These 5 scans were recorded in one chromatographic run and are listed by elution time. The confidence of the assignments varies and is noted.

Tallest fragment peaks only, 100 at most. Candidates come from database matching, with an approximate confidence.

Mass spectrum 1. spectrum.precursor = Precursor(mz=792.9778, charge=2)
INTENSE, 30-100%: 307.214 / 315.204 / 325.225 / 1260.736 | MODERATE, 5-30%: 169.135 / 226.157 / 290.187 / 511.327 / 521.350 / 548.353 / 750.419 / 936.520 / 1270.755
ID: KPVPVKPAQEPVPAK
Match confidence: fairly high, 90%
Modified residues: none | Calculated monoisotopic mass: 1583.9399 Da | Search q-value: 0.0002 | From protein: Titin (Ttn, A2ASS6)
Fragment annotation: 226.157 b2 | 307.214 b3-18 | 315.204 y3 | 325.225 b3 | 511.327 y5 | 521.350 b5 | 750.419 y7-18 | 936.520 y9 | 1260.736 y12 | 1270.755 b12

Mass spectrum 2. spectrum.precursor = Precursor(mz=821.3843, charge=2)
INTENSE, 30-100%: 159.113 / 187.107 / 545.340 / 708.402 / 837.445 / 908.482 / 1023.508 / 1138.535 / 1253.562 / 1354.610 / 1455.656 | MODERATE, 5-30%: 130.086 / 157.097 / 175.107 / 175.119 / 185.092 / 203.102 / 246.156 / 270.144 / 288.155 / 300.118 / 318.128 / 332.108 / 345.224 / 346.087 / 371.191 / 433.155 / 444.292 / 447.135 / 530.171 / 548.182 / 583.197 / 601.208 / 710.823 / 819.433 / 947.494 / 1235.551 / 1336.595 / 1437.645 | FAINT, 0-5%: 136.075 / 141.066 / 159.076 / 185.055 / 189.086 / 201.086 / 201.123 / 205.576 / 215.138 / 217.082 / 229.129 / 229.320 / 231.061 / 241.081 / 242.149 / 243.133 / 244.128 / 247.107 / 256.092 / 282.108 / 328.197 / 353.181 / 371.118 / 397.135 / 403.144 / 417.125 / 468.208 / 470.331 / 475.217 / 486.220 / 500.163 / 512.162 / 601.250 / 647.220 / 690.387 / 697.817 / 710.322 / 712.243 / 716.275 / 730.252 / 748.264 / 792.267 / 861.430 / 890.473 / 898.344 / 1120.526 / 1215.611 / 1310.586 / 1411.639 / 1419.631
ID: SVTTDDDAEYTVVAR
Match confidence: high, 99%
Modified residues: none | Calculated monoisotopic mass: 1640.7530 Da | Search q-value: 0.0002 | From protein: Titin (Ttn, A2ASS6) | Peptide ends: one end was not made by the enzyme
Fragment annotation: 136.075 imm(Y) | 159.113 a2 | 175.107 int. TT-28 | 175.119 y1 | 185.092 int. TT-18 | 187.107 b2 | 189.086 int. TD-28 | 201.086 int. AE | 201.123 int. VT | 203.102 int. TT | 217.082 int. TD | 229.129 y2-17 | 231.061 int. DD | 246.156 y2 | 270.144 b3-18 | 288.155 b3 | 300.118 int. TTD-18 | 318.128 int. TTD | 328.197 y3-17 | 332.108 int. TDD | 345.224 y3 | 346.087 int. DDD | 371.191 b4-18 | 417.125 int. DDDA | 433.155 int. TTDD | 444.292 y4 | 447.135 int. TDDD | 486.220 b5-18 | 545.340 y5 | 601.250 b6-18 | 690.387 y6-18 | 708.402 y6 | 716.275 b7-18 | 819.433 y7-18 | 837.445 y7 | 890.473 y8-18 | 908.482 y8 | 1023.508 y9 | 1120.526 y10-18 | 1138.535 y10 | 1235.551 y11-18 | 1253.562 y11 | 1336.595 y12-18 | 1354.610 y12 | 1437.645 y13-18 | 1455.656 y13

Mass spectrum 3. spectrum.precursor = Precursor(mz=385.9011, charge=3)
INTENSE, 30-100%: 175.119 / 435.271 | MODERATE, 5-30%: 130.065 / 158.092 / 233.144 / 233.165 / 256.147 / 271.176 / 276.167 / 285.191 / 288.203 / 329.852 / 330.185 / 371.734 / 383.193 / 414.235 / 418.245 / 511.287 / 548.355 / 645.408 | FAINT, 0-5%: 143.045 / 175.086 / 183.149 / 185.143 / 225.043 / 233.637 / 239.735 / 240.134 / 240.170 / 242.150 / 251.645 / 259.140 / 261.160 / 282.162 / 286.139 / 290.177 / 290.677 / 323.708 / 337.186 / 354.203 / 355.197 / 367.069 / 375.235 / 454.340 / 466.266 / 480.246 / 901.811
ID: (cam)-VKEPPIFIR
Match confidence: medium, 70%
Close rivals: anything else [very low, 30%]
Fragment annotation: 158.092 y1-17 | 175.119 y1 | 233.165 int. IF-28 | 256.147 b4^2 | 261.160 int. IF | 271.176 y2-17 | 285.191 b2 | 288.203 y2 | 337.186 int. KEP-18 | 355.197 int. KEP | 371.734 y6^2 | 414.235 b3 | 418.245 y3-17 | 435.271 y3 | 511.287 b4 | 548.355 y4 | 645.408 y5

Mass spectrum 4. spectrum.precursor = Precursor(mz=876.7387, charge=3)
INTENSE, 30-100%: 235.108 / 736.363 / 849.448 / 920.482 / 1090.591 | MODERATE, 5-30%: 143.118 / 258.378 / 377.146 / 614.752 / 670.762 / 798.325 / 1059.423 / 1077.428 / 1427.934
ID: DFNSNSHSSTFDAGAGIALNDNFVK
Match confidence: fairly high, 90%
Modified residues: none | Calculated monoisotopic mass: 2627.1888 Da | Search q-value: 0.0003 | Peptide ends: one end was not made by the enzyme
Fragment annotation: 235.108 a2 | 377.146 b3 | 736.363 y6 | 798.325 b16^2 | 849.448 y7 | 920.482 y8 | 1059.423 b10-18 | 1077.428 b10 | 1090.591 y10

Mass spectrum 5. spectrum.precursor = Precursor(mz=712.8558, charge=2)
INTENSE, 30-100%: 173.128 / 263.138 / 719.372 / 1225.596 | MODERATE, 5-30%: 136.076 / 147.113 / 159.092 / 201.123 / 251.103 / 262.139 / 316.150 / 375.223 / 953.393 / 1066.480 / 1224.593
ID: TVDYNITGWLDK
Match confidence: high, 99%
Modified residues: none | Calculated monoisotopic mass: 1423.6983 Da | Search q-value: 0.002 | Peptide ends: one end was not made by the enzyme
Fragment annotation: 136.076 imm(Y) | 147.113 y1 | 159.092 imm(W) | 173.128 a2 | 201.123 b2 | 262.139 y2 | 316.150 b3 | 375.223 y3 | 719.372 y6 | 1224.593 y10

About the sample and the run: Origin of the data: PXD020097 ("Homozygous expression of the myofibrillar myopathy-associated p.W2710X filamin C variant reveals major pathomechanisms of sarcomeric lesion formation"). The sample was obtained from Mus musculus. The study examines homozygous knock-in mice carrying the myofibrillar myopathy-associated filamin C p.W2711X truncation to uncover mechanisms of sarcomeric lesion formation. Type I and type II fibers were laser-microdissected from soleus muscle of homozygous and wild-type mice and compared by label-free spectral-counting proteomics. The sample: material: soleus muscle fiber sarcoplasm, laser-microdissected; extract: tryptic digest. Digestion was done with trypsin. For these measurements the instrument was Q Exactive.